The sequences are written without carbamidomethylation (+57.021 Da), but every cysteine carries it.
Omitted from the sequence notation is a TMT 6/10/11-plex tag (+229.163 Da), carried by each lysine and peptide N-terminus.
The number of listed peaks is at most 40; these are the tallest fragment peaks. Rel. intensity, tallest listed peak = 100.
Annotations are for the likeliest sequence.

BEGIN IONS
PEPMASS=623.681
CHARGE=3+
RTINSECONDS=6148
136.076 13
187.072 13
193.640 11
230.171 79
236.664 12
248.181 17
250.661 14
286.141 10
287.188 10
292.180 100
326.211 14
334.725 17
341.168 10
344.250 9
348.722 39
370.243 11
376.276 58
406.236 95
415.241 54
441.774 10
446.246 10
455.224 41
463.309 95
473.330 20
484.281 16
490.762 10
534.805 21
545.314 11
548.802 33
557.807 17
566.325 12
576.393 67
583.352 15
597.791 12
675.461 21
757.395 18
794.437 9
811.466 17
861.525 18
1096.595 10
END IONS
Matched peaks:
376.276	y1+ +K
463.309	y2+ +S
576.393	y3+ +L
675.461	y4+ +V
861.525	y6+ +GE
193.640	b1++ +R
250.661	b2++ +N
341.168	b3++ +T(+79.97)
455.224	b5++ +LD
597.791	b8++ +VGE
583.352	b3-H3PO4+
292.180	b3-H3PO4++
348.722	b4-H3PO4++
811.466	b5-H3PO4+
406.236	b5-H3PO4++
484.281	b7-H3PO4++
1096.595	b8-H3PO4+
548.802	b8-H3PO4++
187.072	internal GE
286.141	internal VGE
230.171	tag ion
Best hit: RNT(+79.97)LDVGEVLSK (confidence 99%)
Modified residues: phosphorylation on T3
Matched intensity: 72%
Bonds covered: 9 of 11
Source protein: Arf-GAP with GTPase, ANK repeat and PH domain-containing protein 1 (Agap1, E9Q3K3)
Measured neutral mass: 1868.021 Da
Residues whose order the peaks leave open: L4-D5, G7-E8

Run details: Organism of origin: Mus musculus. The sample: material: cultured cortical neurons; time: 14-15 days in vitro; medium: Basal Medium Eagle with B-27, FBS, glucose, L-glutamine; extract: phosphopeptide enrichment; mixed conditions: control vector (channels 126-128C) and Slk knockdown shRNA (channels 129N-131). Protease for the digest: trypsin. Spectra were recorded on Q Exactive using HCD fragmentation.